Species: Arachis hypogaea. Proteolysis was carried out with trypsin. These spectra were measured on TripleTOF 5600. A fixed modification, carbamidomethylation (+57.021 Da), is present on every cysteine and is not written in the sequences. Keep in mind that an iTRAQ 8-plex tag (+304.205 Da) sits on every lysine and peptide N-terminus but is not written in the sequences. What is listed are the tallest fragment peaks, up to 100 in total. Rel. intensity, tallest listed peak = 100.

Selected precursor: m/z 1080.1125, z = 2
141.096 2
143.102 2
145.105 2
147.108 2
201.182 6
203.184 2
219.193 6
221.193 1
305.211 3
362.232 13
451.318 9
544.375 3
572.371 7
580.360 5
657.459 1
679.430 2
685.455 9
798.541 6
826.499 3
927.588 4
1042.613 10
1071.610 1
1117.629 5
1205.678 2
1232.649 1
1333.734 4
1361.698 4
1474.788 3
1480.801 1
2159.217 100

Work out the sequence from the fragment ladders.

The 2+ precursor at m/z 1080.1125 corresponds to a neutral mass of 2158.210 Da.

y ladder from the C-terminus, baseline water + proton = 19.018:
y1 451.318: +432.300 = K(+304.21)
y2 580.360: +129.042 = E
y3 679.430: +99.070 = V
y4 826.499: +147.069 = F
y6 1117.629: +291.130 = a gap that may be Q + Y (this step gives no order)
y7 1232.649: +115.020 = D
y8 1361.698: +129.049 = E
y9 1474.788: +113.090 = L/I
MH+ exceeds the last y ion by 684.43, corresponding to a gap, left open

b series, N-terminal residue first, counted from a proton (1.007):
b1 362.232: +361.225 = G with the terminal +304.21
b3 572.371: +210.139 = a gap that may be L/I + P (this step gives no order)
b4 685.455: +113.084 = L/I
b5 798.541: +113.086 = L/I
b6 927.588: +129.047 = E
b7 1042.613: +115.025 = D
b8 1205.678: +163.065 = Y
b9 1333.734: +128.056 = Q
b10 1480.801: +147.067 = F
MH+ - H2O - last b ion: 660.41 = a gap, left open

What the steps support is G[gap 210.139]LLEDYQFVEK; they leave the rest open. Leu and Ile weigh the same, so both are written L.

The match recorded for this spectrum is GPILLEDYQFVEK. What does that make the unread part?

PI accounts for the 210.139 gap (calc. 210.137).
Total: 2158.214 Da calculated, 2158.210 Da from the precursor.

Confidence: 99%
Fragment annotation: parent 2159.217 | b1 362.232 | b7 1042.613 | y1 451.318 | b4 685.455 | b3 572.371 | b5 798.541 | y2 580.360 | y6 1117.629 | b9 1333.734 | b6 927.588 | y8 1361.698 | y9 1474.788 | a3 544.375 | whole tag 305.211 | y4 826.499 | y3 679.430 | b8 1205.678 | y7 1232.649 | parent-NH3 2+ 1071.610 | b10 1480.801 | a4 657.459